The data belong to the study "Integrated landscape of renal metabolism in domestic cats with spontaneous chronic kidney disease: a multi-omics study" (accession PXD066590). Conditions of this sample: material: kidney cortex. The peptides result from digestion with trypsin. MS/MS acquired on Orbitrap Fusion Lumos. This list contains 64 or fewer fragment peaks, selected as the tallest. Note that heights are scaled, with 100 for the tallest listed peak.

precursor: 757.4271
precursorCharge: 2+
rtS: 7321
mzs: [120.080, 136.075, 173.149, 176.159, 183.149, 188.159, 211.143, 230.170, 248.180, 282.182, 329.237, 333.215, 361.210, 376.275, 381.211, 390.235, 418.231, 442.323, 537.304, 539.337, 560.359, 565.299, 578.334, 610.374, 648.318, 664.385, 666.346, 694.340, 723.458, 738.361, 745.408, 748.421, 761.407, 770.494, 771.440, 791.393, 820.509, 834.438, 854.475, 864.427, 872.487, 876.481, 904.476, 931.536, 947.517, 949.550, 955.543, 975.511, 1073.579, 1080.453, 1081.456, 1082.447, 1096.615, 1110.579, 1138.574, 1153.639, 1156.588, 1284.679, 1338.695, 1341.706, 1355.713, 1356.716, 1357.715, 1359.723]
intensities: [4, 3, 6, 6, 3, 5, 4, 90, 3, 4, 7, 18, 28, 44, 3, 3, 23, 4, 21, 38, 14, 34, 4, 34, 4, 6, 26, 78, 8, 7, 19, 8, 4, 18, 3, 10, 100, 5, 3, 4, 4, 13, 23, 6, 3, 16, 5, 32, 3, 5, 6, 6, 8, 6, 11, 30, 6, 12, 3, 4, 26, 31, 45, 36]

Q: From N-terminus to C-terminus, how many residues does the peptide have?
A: 9 amino acid residues.

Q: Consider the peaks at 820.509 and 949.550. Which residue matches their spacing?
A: The spacing comes out at 129.041. That corresponds to glutamate (E), residue mass 129.043.

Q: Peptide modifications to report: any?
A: Affirmative: a TMT 6/10/11-plex tag on the N-terminus and a TMT 6/10/11-plex tag on K9.

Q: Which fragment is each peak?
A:
| m/z | ion |
|---|---|
| 376.28 | y1 |
| 539.34 | y2 |
| 610.37 | y3 |
| 723.46 | y4 |
| 820.51 | y5 |
| 949.55 | y6 |
| 1096.62 | y7 |
| 1153.64 | y8 |
| 361.21 | b1 |
| 418.23 | b2 |
| 565.30 | b3 |
| 694.34 | b4 |
| 791.39 | b5 |
| 904.48 | b6 |
| 975.51 | b7 |
| 1138.57 | b8 |
| 931.54 | y6-H2O |
| 333.22 | a1 |
| 390.24 | a2 |
| 537.30 | a3 |
| 666.35 | a4 |
| 876.48 | a6 |
| 947.52 | a7 |
| 1110.58 | a8 |
| 748.42 | p-H2O 2+ |
| 183.15 | int(PL-CO) |
| 211.14 | int(PL) |
| 282.18 | int(PLA) |
| 120.08 | F immonium |
| 136.08 | Y immonium |
| 230.17 | tag ion |

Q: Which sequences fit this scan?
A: [+229.1629]-MGFEPLAYK[+229.1629]
Posterior probability: 99%

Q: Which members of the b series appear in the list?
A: b1, b2, b3, b4, b5, b6, b7 and b8.